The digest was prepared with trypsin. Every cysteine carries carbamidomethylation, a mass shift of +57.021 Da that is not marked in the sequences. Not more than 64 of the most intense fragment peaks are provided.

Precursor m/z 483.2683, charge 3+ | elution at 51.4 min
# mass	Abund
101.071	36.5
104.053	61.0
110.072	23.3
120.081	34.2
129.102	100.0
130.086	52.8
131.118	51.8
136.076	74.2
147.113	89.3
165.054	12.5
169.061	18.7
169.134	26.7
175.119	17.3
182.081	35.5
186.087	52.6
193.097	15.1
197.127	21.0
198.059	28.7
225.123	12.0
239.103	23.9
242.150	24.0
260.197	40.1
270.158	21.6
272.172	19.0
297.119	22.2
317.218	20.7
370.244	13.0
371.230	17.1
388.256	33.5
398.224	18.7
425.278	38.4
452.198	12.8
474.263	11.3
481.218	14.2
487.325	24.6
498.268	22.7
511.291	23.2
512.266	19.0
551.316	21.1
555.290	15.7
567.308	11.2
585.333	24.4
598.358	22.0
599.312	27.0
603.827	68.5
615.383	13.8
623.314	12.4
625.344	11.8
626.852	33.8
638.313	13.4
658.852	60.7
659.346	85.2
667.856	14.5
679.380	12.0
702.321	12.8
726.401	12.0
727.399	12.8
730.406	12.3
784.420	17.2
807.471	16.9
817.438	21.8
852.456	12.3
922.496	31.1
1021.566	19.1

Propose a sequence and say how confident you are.
1) LQGQVDKQYAGLK	very high

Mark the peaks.
imm Q (101.071), y1-H2O (129.102), y1-NH3 (130.086), imm Y (136.076), y1 (147.113), internal QG (186.087), b2-NH3 (225.123), b2 (242.150), y2 (260.197), y3 (317.218), y4-H2O (370.244), y4-NH3 (371.230), y4 (388.256), y9++ (511.291), y5 (551.316), y11++ (603.827), b6-H2O (623.314), y12-H2O++ (658.852), y12-NH3++ (659.346), y12++ (667.856), y6 (679.380), y7 (807.471), y8 (922.496), y9 (1021.566)
Probably mixed in: MM(ox)RPVSDQVQIK, charge 3, m/z 483.25; its peaks: y4 (487.325), y5 (615.383), y6 (730.406), y7 (817.438)